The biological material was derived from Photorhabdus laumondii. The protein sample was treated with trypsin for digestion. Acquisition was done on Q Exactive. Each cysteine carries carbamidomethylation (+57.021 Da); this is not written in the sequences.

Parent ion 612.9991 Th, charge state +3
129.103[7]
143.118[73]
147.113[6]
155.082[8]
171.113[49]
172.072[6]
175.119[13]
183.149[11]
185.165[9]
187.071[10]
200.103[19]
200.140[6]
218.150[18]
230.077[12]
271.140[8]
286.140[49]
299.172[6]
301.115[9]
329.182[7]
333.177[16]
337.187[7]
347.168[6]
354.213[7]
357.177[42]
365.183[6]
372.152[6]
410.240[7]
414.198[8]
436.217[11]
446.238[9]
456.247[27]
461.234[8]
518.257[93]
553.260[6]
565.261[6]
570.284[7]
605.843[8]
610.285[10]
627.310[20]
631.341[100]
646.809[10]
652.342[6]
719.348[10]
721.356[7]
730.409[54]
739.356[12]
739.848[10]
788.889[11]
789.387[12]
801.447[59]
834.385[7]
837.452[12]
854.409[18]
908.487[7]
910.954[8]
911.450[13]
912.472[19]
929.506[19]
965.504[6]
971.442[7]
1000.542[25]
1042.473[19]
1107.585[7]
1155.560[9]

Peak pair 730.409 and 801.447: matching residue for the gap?
Here the gap is 71.038, a match for alanine (A) with its residue mass of 71.037.

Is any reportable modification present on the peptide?
Negative.

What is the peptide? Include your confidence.
AVDAVNGPIAQAVIGQDAK
Estimated confidence: very strong

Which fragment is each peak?
y1-H2O (129.103); a2 (143.118); y1 (147.113); internal-GP (155.082); b2 (171.113); internal-NG (172.072); internal-DA (187.071); internal-AQ (200.103); y2-H2O (200.140); y2 (218.150); internal-VNG (271.140); b3 (286.140); internal-QAV (299.172); internal-GQD (301.115); a4 (329.182); y3 (333.177); b4 (357.177); internal-GQDA (372.152); internal-PIAQ (410.240); internal-IGQD (414.198); b5 (456.247); y4 (461.234); y5 (518.257); b6-NH3 (553.260); b6 (570.284); y12²⁺ (605.843); b7-NH3 (610.285); b7 (627.310); y6 (631.341); y7 (730.409); y8 (801.447); b9 (837.452); b10 (908.487); y9-NH3 (912.472); y9 (929.506); y10 (1000.542); b12 (1107.585)

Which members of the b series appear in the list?
b2, b3, b4, b5, b6, b7, b9, b10 and b12.

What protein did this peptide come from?
Enolase (eno, Q7N835), residues 67 to 85.